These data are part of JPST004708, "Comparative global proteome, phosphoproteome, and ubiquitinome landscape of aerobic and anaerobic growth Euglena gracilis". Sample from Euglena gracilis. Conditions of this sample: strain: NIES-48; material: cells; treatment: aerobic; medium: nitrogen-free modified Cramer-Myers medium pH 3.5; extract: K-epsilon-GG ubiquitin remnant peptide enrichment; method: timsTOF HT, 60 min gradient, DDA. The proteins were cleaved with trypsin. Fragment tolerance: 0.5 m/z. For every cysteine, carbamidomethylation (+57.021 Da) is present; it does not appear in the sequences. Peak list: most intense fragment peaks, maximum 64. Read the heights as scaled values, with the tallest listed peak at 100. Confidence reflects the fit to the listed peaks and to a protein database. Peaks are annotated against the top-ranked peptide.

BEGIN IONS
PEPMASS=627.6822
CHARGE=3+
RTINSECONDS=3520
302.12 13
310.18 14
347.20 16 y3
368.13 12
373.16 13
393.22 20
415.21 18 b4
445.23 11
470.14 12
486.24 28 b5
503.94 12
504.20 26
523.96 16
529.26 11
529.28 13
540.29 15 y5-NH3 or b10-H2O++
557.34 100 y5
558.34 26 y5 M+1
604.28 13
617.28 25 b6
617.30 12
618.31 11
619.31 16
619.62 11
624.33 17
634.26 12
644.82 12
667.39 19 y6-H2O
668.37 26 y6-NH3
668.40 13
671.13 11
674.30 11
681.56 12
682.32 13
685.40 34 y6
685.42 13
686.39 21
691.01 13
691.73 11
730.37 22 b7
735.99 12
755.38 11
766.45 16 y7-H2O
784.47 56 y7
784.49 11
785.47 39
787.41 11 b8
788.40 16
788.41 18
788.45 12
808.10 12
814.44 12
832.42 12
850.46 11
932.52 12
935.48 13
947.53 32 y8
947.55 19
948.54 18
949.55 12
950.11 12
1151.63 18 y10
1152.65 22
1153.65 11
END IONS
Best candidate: LAMVAMLGFYVQPLVTK [0.99]
Modified residues: none | Formula: C89H145N19O21S2 | Error: -3.0 ppm | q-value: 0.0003 | Measured neutral mass: 1880.025 Da | Order not shown by the fragments: L1-V4, P13-L14, V15-K17